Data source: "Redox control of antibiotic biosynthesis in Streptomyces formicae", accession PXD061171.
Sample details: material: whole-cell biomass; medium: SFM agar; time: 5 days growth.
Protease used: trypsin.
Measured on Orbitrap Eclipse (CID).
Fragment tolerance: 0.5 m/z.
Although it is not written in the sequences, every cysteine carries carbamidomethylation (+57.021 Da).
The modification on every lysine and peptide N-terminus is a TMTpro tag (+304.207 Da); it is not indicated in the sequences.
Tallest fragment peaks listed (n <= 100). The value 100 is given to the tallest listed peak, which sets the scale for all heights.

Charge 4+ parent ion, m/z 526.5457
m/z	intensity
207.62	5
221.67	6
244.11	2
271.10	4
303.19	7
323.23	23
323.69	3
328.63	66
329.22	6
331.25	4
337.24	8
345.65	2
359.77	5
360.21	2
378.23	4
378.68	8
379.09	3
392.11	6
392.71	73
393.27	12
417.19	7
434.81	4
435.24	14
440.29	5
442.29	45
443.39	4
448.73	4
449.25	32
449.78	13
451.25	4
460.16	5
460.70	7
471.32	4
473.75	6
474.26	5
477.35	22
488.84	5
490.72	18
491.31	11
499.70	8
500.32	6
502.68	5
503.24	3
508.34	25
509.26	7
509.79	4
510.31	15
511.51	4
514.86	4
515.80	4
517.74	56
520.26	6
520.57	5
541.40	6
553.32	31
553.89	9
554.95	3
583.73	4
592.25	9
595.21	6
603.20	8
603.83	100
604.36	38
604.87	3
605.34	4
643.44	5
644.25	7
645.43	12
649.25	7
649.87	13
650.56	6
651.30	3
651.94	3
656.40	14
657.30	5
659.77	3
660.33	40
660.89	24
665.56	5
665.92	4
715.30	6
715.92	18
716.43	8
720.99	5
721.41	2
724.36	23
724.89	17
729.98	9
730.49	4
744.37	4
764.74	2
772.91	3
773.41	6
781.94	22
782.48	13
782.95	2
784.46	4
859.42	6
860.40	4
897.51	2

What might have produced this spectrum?
1. HVDQLTANFQHGK (0.99)

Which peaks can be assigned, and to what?
323.23 y3^2+
328.63 b3^2+
392.71 b4^2+
442.29 b1
443.39 b1 iso1
449.25 b5^2+
451.25 y1
508.34 y2
509.26 y2 iso1
517.74 y6^2+
541.40 b2
553.32 y7^2+
592.25 b8^2+
603.83 y8^2+
645.43 y3
656.40 b3
657.30 b3 iso1
660.33 y9^2+
724.36 y10^2+
729.98 b10^2+
781.94 y11^2+
784.46 b4
897.51 b5

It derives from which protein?
Putative tellurium resistance protein (KY5_7943c, A0A291QML5), residues 111 to 123.

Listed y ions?
y1, y2, y3, y6, y7, y8, y9, y10 and y11.

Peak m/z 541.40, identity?
m/z 541.40, ion b2, the first 2 residues (HV), charge 1+.